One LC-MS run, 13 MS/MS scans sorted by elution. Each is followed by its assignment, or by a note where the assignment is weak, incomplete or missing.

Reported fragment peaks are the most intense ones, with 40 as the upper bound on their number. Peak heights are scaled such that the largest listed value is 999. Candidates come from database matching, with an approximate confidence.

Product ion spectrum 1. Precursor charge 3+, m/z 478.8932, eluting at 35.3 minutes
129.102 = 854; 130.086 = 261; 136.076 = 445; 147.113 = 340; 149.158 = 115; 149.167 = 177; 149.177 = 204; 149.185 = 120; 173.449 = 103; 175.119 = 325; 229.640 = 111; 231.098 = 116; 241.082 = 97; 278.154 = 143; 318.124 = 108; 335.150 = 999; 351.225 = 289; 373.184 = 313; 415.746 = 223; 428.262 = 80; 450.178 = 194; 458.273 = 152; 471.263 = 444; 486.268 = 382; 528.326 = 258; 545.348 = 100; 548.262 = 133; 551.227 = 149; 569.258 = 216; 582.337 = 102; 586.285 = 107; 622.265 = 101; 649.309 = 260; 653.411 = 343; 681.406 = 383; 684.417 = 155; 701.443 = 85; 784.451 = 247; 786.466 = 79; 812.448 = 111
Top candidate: KVDENLNATN(+0.98)C(+57.02)R 0.99
Molecular formula: C56H95N19O23S
Mass error: +0.6 ppm
Order not fixed by the main ion series: K1-N5, L6-N7
Ions assigned:
175.119: y1
335.150: y2
450.178: y3
551.227: y4
622.265: y5
586.285: b5
318.124: y2-17
569.258: b5-17

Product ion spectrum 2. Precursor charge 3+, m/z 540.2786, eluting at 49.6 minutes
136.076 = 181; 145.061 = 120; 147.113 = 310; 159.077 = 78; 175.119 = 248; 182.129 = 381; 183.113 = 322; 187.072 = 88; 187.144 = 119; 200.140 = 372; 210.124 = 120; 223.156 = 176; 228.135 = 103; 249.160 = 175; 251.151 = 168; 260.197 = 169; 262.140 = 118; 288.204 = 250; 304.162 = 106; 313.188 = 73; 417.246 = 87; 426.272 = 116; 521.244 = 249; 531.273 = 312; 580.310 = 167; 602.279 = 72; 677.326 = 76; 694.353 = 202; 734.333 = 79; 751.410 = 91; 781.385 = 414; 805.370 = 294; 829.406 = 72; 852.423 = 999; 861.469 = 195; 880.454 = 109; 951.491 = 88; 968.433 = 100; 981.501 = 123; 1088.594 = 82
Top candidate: SGEGTVNITNEK(+14.02)DIK 0.30 or SGEGTVNITNE(+14.02)KDIK 0.05
The site of the modification is ambiguous.
Ions assigned (first sequence):
147.113: y1
260.197: y2
861.469: y7
1088.594: y9
145.061: b2

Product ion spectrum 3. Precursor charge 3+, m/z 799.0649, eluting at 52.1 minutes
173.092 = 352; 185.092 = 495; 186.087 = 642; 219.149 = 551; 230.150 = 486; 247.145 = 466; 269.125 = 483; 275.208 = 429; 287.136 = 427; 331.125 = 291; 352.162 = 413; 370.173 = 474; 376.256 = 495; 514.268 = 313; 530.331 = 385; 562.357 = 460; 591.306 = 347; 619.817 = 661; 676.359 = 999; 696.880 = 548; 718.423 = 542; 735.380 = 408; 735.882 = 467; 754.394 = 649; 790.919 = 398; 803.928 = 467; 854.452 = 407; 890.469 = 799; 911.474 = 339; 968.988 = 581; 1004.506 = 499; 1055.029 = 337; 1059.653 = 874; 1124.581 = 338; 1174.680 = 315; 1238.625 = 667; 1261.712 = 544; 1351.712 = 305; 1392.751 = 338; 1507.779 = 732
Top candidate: GGATTADNTVDMSDGNAK(+14.02)ISVTKK 0.80
Ions assigned:
275.208: y2
376.256: y3
562.357: y5
1059.653: y10
530.331: y10^2
1174.680: y11
1261.712: y12
1392.751: y13
696.880: y13^2
1507.779: y14
754.394: y14^2
803.928: y15^2
854.452: y16^2
911.474: y17^2
968.988: y18^2
1004.506: y19^2
1055.029: y20^2
186.087: b3
287.136: b4
269.125: b4-18
370.173: b5-18
173.092: int. AT
230.150: int. TK
331.125: int. DNT

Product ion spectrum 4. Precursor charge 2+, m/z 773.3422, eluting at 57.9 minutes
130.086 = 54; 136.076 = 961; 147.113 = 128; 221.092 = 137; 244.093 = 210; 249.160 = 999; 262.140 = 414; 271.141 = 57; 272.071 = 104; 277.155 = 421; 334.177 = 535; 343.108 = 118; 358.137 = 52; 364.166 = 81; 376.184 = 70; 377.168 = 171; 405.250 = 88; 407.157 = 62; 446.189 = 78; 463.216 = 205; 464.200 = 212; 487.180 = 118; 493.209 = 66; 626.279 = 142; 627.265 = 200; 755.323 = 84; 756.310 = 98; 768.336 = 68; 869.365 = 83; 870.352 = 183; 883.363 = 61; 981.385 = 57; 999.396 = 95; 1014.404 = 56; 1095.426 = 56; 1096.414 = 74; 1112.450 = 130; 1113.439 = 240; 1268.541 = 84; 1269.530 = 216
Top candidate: LYGVNENEYSN(+0.98)DK 0.75 or LYGVNEN(+0.98)EYSNDK 0.25
The site of the modification is ambiguous.
Ions assigned (first sequence):
147.113: y1
262.140: y2
377.168: y3
464.200: y4
627.265: y5
756.310: y6
870.352: y7
999.396: y8
1113.439: y9
1269.530: y11
277.155: b2
334.177: b3
130.086: y1-17
446.189: y4-18
981.385: y8-18
1095.426: y9-18
1096.414: y9-17
249.160: a2
221.092: int. YG
244.093: int. NE
271.141: int. GVN
358.137: int. NEN
407.157: int. NEY
487.180: int. NENE
136.076: Y immonium

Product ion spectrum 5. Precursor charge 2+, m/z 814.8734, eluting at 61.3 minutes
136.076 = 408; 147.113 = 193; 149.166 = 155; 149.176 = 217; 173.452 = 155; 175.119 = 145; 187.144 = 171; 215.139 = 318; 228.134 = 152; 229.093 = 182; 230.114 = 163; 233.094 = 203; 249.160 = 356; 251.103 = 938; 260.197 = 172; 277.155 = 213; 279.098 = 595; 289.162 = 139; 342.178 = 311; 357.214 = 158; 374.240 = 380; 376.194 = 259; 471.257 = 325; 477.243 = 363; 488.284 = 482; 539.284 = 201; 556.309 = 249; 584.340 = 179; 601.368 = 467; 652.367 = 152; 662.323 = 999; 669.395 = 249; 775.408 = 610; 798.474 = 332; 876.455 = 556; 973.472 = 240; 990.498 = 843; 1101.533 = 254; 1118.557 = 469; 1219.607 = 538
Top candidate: N(+0.98)YMTQNTLGQTSGGR 0.95
Molecular formula: C65H105N21O26S
Mass error: +3.8 ppm
Order not fixed by the main ion series: N1-Y2, G9-Q10
Ions assigned:
175.119: y1
289.162: y3
376.194: y4
477.243: y5
662.323: y7
775.408: y8
876.455: y9
990.498: y10
1118.557: y11
1219.607: y12
279.098: b2
973.472: y10-17
1101.533: y11-17
251.103: a2
187.144: int. TL-28
215.139: int. TL
230.114: int. TQ
233.094: int. MT
136.076: Y immonium

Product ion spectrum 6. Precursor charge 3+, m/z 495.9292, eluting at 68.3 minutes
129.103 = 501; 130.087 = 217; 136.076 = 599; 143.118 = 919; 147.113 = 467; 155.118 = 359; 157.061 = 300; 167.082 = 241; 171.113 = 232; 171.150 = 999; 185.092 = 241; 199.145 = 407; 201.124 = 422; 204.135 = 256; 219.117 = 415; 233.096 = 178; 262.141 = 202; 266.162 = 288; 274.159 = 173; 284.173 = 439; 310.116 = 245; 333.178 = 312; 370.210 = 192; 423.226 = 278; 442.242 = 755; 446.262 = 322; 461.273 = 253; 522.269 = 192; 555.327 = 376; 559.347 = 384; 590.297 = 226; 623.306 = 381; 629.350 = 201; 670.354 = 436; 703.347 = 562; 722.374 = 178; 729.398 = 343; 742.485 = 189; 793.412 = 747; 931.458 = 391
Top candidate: SDMK(+14.02)LGGLDLGTHK 0.30
Ions assigned:
147.113: y1
284.173: y2
442.242: y4
555.327: y5
670.354: y6
703.347: b7
931.458: b9
129.103: y1-18
130.087: y1-17
266.162: y2-18

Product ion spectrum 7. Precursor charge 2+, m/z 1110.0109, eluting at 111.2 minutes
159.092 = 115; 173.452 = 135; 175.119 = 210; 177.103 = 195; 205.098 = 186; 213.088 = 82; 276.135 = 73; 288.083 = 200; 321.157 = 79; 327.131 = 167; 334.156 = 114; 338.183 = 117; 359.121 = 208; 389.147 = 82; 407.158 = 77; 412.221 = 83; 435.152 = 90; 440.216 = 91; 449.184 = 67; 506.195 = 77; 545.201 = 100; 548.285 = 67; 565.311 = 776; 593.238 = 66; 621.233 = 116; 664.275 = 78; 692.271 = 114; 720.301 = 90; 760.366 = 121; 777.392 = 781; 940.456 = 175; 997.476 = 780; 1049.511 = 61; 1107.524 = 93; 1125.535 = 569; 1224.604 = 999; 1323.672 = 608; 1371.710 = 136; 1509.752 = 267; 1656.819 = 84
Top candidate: GFAN(+0.98)GDFWVVQGYPDNIYR 0.95
Molecular formula: C104H139N25O30
Mass error: -2.1 ppm
Order not fixed by the main ion series: G1-F2, N4-D6, P14-D15, N16-I17
Ions assigned:
175.119: y1
338.183: y2
565.311: y4
777.392: y6
940.456: y7
997.476: y8
1125.535: y9
1224.604: y10
1323.672: y11
1509.752: y12
1656.819: y13
205.098: b2
276.135: b3
321.157: y2-17
548.285: y4-17
760.366: y6-17
1107.524: y9-18
545.201: b6-18
692.271: b7-18
177.103: a2
213.088: int. PD
288.083: int. N(+0.98)GD
327.131: int. PDN
334.156: int. FW
359.121: int. AN(+0.98)GD
435.152: int. N(+0.98)GDF
440.216: int. PDNI
449.184: int. DFW
159.092: W immonium

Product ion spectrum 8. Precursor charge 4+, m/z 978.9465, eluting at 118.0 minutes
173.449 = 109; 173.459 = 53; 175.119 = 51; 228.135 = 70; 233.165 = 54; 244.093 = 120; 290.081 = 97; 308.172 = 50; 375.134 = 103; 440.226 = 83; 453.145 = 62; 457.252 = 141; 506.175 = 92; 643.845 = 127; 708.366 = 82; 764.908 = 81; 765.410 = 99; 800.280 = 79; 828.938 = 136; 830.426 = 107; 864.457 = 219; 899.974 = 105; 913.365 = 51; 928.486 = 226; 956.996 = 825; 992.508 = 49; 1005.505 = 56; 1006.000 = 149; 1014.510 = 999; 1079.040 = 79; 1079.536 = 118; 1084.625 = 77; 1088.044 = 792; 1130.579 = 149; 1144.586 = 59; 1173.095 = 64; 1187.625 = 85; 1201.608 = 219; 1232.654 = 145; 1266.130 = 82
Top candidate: MMNEM(+15.99)YLC(+57.02)EYEGGLFN(+0.98)GGAAQLERPNAFLMPQGR with an M+1 precursor 0.90
Molecular formula: C168H255N45O53S5
Order not fixed by the main ion series: M1-E4, M5-Y10, P25-M30, P31-G33
Ions assigned:
175.119: y1
457.252: y4
1130.579: y10
643.845: y11^2
708.366: y12^2
764.908: y13^2
828.938: y14^2
864.457: y15^2
899.974: y16^2
928.486: y17^2
956.996: y18^2
1014.510: y19^2
1088.044: y20^2
1144.586: y21^2
1173.095: y22^2
1201.608: y23^2
1266.130: y24^2
506.175: b4
440.226: y4-17
1005.505: y19-18^2
1006.000: y19-17^2
1079.040: y20-18^2
1079.536: y20-17^2
228.135: int. GGL
244.093: int. NE
290.081: int. C(+57.02)E
375.134: int. MNE
453.145: int. C(+57.02)EY
765.410: y13^2 iso1

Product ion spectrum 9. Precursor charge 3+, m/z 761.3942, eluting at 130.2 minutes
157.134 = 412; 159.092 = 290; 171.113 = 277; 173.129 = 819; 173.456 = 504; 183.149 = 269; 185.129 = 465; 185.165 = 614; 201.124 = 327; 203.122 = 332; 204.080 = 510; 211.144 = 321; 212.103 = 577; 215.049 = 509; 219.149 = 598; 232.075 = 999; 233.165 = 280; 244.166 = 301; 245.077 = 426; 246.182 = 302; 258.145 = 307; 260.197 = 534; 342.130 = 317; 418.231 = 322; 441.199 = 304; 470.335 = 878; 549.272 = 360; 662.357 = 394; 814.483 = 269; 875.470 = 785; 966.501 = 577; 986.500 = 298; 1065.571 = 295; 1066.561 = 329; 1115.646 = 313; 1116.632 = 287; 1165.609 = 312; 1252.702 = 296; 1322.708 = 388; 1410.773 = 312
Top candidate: FVDEENLLGTVVGYVTDK(+14.02)NR 0.30
Ions assigned:
966.501: y8
1065.571: y9
1322.708: y12
219.149: a2

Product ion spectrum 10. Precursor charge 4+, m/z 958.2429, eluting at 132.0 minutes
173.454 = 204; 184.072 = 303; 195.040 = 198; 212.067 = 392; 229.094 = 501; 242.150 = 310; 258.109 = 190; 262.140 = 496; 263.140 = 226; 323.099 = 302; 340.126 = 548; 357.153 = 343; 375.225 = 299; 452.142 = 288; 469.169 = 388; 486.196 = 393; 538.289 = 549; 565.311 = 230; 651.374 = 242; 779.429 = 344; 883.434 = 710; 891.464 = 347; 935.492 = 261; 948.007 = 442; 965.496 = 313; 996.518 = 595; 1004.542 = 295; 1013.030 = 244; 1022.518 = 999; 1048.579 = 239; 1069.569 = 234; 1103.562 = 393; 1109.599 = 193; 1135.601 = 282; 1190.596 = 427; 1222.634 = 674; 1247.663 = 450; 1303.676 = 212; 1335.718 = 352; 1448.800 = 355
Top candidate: IGHFVEAEILQAIGIDFIDESEVLSPADSVHHVNK with an M+1 precursor 0.60
Ions assigned:
1103.562: y10
1190.596: y11
1303.676: y12
883.434: b8
996.518: b9
1109.599: b10

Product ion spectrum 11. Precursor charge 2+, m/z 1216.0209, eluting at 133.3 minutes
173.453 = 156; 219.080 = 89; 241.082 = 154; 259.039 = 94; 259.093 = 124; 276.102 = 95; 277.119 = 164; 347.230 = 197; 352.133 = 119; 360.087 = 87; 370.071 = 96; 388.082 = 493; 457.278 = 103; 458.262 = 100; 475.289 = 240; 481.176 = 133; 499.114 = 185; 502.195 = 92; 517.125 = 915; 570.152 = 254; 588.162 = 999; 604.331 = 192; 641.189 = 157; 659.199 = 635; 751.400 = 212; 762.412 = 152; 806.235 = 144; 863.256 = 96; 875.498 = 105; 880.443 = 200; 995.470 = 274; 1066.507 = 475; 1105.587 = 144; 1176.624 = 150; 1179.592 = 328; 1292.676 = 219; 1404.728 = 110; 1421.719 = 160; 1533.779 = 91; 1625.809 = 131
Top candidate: C(+39.99)DEEAAM(+15.99)GFELLADEFEQSIK 0.75
Ions assigned:
347.230: y3
475.289: y4
604.331: y5
751.400: y6
880.443: y7
995.470: y8
1066.507: y9
1179.592: y10
1292.676: y11
1421.719: y12
1625.809: y14
259.039: b2
388.082: b3
517.125: b4
588.162: b5
659.199: b6
806.235: b7
863.256: b8
457.278: y4-18
458.262: y4-17
370.071: b3-18
499.114: b4-18
570.152: b5-18
641.189: b6-18
360.087: a3
219.080: int. AM(+15.99)
241.082: int. EE-18
259.093: int. EE
276.102: int. AM(+15.99)G
277.119: int. FE
352.133: int. M(+15.99)GF
481.176: int. M(+15.99)GFE

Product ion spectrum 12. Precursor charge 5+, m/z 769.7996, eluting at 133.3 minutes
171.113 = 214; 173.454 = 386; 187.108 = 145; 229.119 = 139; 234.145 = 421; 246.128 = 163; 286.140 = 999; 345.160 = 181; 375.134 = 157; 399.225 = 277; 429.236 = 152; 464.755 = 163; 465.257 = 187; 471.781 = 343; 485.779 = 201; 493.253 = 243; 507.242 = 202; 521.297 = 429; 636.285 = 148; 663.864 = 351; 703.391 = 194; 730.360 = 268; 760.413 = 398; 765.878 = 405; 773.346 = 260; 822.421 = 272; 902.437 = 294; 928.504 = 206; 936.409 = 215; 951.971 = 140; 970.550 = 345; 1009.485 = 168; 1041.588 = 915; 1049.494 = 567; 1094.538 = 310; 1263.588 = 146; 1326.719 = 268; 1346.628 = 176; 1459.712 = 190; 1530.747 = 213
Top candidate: unassigned

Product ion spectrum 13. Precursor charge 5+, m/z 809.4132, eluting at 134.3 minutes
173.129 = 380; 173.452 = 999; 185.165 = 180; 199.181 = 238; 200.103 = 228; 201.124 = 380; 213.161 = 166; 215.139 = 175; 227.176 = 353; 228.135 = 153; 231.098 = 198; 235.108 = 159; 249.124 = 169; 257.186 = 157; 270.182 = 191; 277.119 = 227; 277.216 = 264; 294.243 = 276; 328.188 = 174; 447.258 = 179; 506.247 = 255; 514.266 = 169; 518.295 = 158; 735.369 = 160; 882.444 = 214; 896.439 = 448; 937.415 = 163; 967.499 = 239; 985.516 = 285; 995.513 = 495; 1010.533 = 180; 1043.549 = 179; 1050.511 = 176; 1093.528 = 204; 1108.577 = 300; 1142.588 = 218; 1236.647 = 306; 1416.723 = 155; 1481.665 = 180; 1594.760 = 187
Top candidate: VGIIGAGTMGAGIAQAFAQTEGFTVVLC(+57.02)DINNEFAAN(+0.98)GKK with an M+1 precursor 0.60
Ions assigned:
447.258: y4
518.295: y5
1093.528: y10
1481.665: y13
1594.760: y14
270.182: b3
985.516: b12
967.499: b12-18

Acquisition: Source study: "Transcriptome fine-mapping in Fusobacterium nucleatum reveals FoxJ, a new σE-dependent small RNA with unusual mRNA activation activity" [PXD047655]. organism=Fusobacterium nucleatum subsp. nucleatum ATCC 23726. Proteins were cut into peptides with trypsin. MS/MS on Orbitrap Fusion, fragmentation by HCD.